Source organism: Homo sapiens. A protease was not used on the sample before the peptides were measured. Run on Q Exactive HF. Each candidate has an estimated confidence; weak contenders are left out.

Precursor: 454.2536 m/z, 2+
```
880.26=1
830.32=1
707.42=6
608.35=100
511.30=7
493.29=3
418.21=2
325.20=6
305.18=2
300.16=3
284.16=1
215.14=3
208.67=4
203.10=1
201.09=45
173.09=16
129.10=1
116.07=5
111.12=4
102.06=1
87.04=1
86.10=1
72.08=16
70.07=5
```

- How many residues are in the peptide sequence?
  Residues: 9.

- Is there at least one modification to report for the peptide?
  No, none.

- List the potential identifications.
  {"AEVPARPAP": 0.99}

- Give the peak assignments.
  70.07 is immonium P, 72.08 is immonium V, 102.06 is immonium E, 116.07 is y1, 173.09 is a2, 201.09 is b2, 284.16 is y3, 300.16 is b3, 325.20 is int. PAR, 493.29 is int. PARPA, 511.30 is y5, 608.35 is y6, 707.42 is y7